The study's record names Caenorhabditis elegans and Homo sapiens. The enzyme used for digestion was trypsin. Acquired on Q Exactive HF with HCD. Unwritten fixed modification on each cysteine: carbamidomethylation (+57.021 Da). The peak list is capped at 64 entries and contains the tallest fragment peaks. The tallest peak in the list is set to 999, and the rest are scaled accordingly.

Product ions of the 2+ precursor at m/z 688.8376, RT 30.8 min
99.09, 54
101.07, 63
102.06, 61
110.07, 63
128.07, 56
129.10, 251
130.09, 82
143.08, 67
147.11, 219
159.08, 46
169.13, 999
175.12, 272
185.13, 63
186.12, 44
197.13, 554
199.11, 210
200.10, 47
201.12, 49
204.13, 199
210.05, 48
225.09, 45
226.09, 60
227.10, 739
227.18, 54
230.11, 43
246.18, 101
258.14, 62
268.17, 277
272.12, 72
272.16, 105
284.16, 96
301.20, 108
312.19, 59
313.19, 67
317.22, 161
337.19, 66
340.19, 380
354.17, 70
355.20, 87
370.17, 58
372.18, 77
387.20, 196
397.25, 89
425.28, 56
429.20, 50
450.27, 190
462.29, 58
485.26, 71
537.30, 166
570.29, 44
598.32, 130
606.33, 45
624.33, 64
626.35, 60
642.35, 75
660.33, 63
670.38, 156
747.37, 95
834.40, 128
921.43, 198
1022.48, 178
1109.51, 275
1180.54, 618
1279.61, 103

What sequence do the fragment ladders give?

With m/z 688.8376 and charge 2+, the precursor has a neutral mass of 1375.661 Da.

y-ion ladder, read starting at the C-terminus, from H2O plus a proton (19.018):
y1 175.12: +156.10 = R
y3 387.20: +212.08 = a gap that could be D + P
y? 660.33: +273.13 = a gap that could be C(+57.02) + L/I, or S + W
y? 747.37: +87.04 = S
y? 834.40: +87.03 = S
y? 921.43: +87.03 = S
y? 1022.48: +101.05 = T
y? 1109.51: +87.03 = S
y? 1180.54: +71.03 = A
y? 1279.61: +99.07 = V
Subtract the last y ion from the whole peptide (MH+): 97.06 = P

Start at 1.007 (a proton) and follow the b series from the N-terminus:
b2 197.13: +196.12 = a gap that could be P + V
b3 268.17: +71.04 = A
b4 355.20: +87.03 = S

What the steps support is PVASTSSS<gap 273.13><gap 212.08>R; they leave the rest open.

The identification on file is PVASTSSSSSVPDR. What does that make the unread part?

The gap of 273.13 is SSV, calculated 273.132.
The gap of 212.08 is PD, calculated 212.080.
The whole peptide comes to 1375.658 Da, against 1375.661 measured.

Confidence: 0.99
Identified fragments: 175.12 y(1); 387.20 y(3); 660.33 y(6); 747.37 y(7); 834.40 y(8); 921.43 y(9); 1022.48 y(10); 1109.51 y(11); 1180.54 y(12); 1279.61 y(13); 197.13 b(2); 268.17 b(3); 355.20 b(4); 370.17 y(3)-NH3; 337.19 b(4)-H2O; 169.13 a(2); 159.08 int. AS; 258.14 int. VAS; 284.16 int. SVP